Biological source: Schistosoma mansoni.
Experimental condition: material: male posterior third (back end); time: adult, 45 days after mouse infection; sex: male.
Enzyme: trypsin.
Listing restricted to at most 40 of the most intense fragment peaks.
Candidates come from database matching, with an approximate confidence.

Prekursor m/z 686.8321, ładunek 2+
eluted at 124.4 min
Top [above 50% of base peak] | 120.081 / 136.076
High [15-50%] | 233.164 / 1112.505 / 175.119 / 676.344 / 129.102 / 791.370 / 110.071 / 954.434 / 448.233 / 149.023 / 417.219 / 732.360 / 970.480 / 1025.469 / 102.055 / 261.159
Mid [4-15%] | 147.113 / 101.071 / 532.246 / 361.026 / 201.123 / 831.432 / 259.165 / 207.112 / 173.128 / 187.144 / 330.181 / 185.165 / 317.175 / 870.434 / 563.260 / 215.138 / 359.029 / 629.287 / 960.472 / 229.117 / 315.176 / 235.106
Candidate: LFSAYDLDC(+57.02)IR, probability 99%
Modifications: carbamidomethylation on C9
Calculated mass: 1371.6493 Da
Bonds covered: 8 of 10
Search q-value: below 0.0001
From protein: Eukaryotic translation initiation factor 3 subunit I (A0A3Q0KBV4)
Residues: 215-225
Taxon: Schistosoma mansoni
Ions assigned: y(1) at 175.12, y(3) at 448.23, y(4) at 563.26, y(5) at 676.34, y(6) at 791.37, y(7) at 954.43, y(8) at 1025.47, y(9) at 1112.51, b(2) at 261.16, b(3)-H2O at 330.18, a(2) at 233.16, int(DL-CO) at 201.12, int(FS-CO) at 207.11, int(DL) at 229.12, int(FS) at 235.11, immonium F at 120.08, immonium Y at 136.08